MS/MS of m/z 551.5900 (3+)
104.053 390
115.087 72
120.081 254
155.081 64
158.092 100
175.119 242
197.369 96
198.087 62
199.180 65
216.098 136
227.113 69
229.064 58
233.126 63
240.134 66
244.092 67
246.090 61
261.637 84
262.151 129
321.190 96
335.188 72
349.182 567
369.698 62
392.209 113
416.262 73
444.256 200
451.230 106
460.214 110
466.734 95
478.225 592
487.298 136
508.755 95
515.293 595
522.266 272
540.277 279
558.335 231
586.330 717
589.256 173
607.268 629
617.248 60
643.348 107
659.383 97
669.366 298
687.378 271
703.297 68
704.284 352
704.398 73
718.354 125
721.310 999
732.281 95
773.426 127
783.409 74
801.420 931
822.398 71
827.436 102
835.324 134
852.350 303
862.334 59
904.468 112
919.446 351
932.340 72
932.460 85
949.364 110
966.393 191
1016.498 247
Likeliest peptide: SRTVAATNMNEESSR [90%]
Chemical formula: C63H109N23O27S
Monoisotopic mass: 1651.7584 Da
Measured neutral mass: 1651.748 Da
Peak assignments:
104.053 390 M immonium
115.087 72 ?
120.081 254 ?
155.081 64 ?
158.092 100 y1-NH3
175.119 242 y1
197.369 96 ?
198.087 62 internal TN-H2O
199.180 65 ?
216.098 136 internal TN
227.113 69 b2-NH3
229.064 58 ?
233.126 63 ?
240.134 66 ?
244.092 67 internal NE
246.090 61 internal NM
261.637 84 ?
262.151 129 y2
321.190 96 ?
335.188 72 b7-H2O²⁺
349.182 567 y3
369.698 62 ?
392.209 113 b8-H2O²⁺
416.262 73 a4
444.256 200 b4
451.230 106 ?
460.214 110 y4-H2O
466.734 95 b9²⁺
478.225 592 y4
487.298 136 a5
508.755 95 ?
515.293 595 b5
522.266 272 ?
540.277 279 ?
558.335 231 a6
586.330 717 b6
589.256 173 y5-H2O
607.268 629 y5
617.248 60 ?
643.348 107 ?
659.383 97 a7
669.366 298 b7-H2O
687.378 271 b7
703.297 68 y6-H2O
704.284 352 y6-NH3
704.398 73 ?
718.354 125 ?
721.310 999 y6
732.281 95 ?
773.426 127 a8
783.409 74 b8-H2O
801.420 931 b8
822.398 71 ?
827.436 102 ?
835.324 134 y7-NH3
852.350 303 y7
862.334 59 ?
904.468 112 a9
919.446 351 ?
932.340 72 ?
932.460 85 b9
949.364 110 y8-NH3
966.393 191 y8
1016.498 247 ?

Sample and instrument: The origin of the sample is Homo sapiens. The sample: strain: HEK293; material: cells; extract: total proteome; method: SILAC labelling; fraction: 09. The sample was digested using trypsin. Fragmentation was done with HCD.